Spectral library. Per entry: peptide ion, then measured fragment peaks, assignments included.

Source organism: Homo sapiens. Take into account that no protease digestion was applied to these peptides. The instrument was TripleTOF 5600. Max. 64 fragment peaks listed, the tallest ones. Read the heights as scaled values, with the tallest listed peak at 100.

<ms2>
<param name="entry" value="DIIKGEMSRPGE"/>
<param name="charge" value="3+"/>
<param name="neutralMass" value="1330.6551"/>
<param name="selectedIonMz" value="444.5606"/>
<peaks>
<Peak mz="104.055" intensity="3" ann="M immonium"/>
<Peak mz="129.104" intensity="24"/>
<Peak mz="141.105" intensity="3"/>
<Peak mz="155.082" intensity="2" ann="PG internal"/>
<Peak mz="156.105" intensity="5"/>
<Peak mz="201.125" intensity="76" ann="a2"/>
<Peak mz="201.146" intensity="2"/>
<Peak mz="227.108" intensity="3"/>
<Peak mz="227.120" intensity="3"/>
<Peak mz="229.120" intensity="18" ann="b2"/>
<Peak mz="242.187" intensity="5" ann="IK internal"/>
<Peak mz="244.142" intensity="2" ann="SR internal"/>
<Peak mz="302.137" intensity="11" ann="y3"/>
<Peak mz="315.166" intensity="3" ann="KGE internal"/>
<Peak mz="343.161" intensity="2"/>
<Peak mz="365.219" intensity="3"/>
<Peak mz="400.258" intensity="1"/>
<Peak mz="428.257" intensity="2"/>
<Peak mz="458.235" intensity="3" ann="y4"/>
<Peak mz="458.245" intensity="2"/>
<Peak mz="487.222" intensity="2" ann="y9-17^2+"/>
<Peak mz="527.262" intensity="2" ann="y5-18"/>
<Peak mz="533.255" intensity="2"/>
<Peak mz="543.288" intensity="2"/>
<Peak mz="545.268" intensity="26" ann="y5"/>
<Peak mz="545.283" intensity="16"/>
<Peak mz="561.231" intensity="1"/>
<Peak mz="561.244" intensity="3"/>
<Peak mz="561.257" intensity="3"/>
<Peak mz="567.272" intensity="1"/>
<Peak mz="638.363" intensity="2" ann="b6-18"/>
<Peak mz="656.365" intensity="8" ann="b6"/>
<Peak mz="656.380" intensity="4"/>
<Peak mz="656.391" intensity="1"/>
<Peak mz="676.273" intensity="1"/>
<Peak mz="676.306" intensity="15" ann="y6"/>
<Peak mz="676.346" intensity="2"/>
<Peak mz="733.333" intensity="3"/>
<Peak mz="802.422" intensity="1"/>
<Peak mz="802.445" intensity="1"/>
<Peak mz="805.353" intensity="5" ann="y7"/>
<Peak mz="805.369" intensity="3"/>
<Peak mz="826.346" intensity="1"/>
<Peak mz="844.358" intensity="7" ann="y8-18"/>
<Peak mz="844.395" intensity="2"/>
<Peak mz="862.371" intensity="59" ann="y8"/>
<Peak mz="862.417" intensity="16"/>
<Peak mz="862.434" intensity="4"/>
<Peak mz="972.479" intensity="3"/>
<Peak mz="990.469" intensity="20" ann="y9"/>
<Peak mz="990.483" intensity="2"/>
<Peak mz="990.504" intensity="3"/>
<Peak mz="1030.527" intensity="3" ann="b9"/>
<Peak mz="1030.557" intensity="2"/>
<Peak mz="1085.540" intensity="6" ann="y10-18"/>
<Peak mz="1103.558" intensity="100" ann="y10"/>
<Peak mz="1103.661" intensity="1"/>
<Peak mz="1296.616" intensity="1"/>
<Peak mz="1296.657" intensity="3"/>
<Peak mz="1313.749" intensity="3"/>
<Peak mz="1330.566" intensity="1"/>
<Peak mz="1330.767" intensity="3"/>
<Peak mz="1331.675" intensity="40"/>
<Peak mz="2584.450" intensity="2"/>
</peaks>
</ms2>
Match probability: 99%